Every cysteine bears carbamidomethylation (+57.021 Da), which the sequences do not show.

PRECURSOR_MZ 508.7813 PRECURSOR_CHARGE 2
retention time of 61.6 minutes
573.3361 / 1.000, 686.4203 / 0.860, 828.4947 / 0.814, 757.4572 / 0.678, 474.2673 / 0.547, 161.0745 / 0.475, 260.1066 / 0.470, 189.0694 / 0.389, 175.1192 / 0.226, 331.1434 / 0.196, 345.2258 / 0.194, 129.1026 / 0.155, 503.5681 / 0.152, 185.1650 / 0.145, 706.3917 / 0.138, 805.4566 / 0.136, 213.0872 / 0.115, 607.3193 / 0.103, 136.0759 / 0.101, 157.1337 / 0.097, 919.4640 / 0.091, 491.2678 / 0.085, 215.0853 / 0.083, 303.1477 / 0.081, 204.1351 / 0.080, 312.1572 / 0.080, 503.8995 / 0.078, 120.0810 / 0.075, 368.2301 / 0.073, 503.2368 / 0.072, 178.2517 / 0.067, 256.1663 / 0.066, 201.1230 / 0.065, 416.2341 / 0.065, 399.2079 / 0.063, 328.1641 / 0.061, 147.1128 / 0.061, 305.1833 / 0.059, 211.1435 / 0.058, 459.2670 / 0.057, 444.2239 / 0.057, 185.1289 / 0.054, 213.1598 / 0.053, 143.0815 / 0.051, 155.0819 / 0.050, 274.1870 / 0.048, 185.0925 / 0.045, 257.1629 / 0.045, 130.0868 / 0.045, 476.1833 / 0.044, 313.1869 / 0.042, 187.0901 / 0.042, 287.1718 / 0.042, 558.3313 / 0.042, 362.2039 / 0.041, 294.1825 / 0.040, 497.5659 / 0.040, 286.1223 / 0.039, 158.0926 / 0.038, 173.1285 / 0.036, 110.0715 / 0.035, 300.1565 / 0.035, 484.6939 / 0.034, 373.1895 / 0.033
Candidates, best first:
- GMAALVEAVR 0.99
Chemical formula: C43H77N13O13S
Calculated mass: 1015.5485 Da
Error: -0.4 ppm
Explained intensity: 71%
Bond coverage: 8 of 9
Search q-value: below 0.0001
Residues the ladder does not order: G1-M2
Peak identities:
143.0815	internal AA
157.1337	internal AL-CO
158.0926	y1-NH3
161.0745	a2
175.1192	y1
185.1289	internal AL
185.1650	internal LV-CO
189.0694	b2
213.1598	internal LV
256.1663	internal AAL
257.1629	y2-NH3
260.1066	b3
274.1870	y2
287.1718	y5²⁺
300.1565	internal VEA
303.1477	a4
331.1434	b4
345.2258	y3
416.2341	a5
444.2239	b5
474.2673	y4
573.3361	y5
686.4203	y6
757.4572	y7
828.4947	y8

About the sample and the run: Sample source (organism): Moorella thermoacetica ATCC 39073. The sample: strain: ATCC 39073. The proteins underwent trypsin digestion. Data were collected with HCD fragmentation on Orbitrap Fusion Lumos.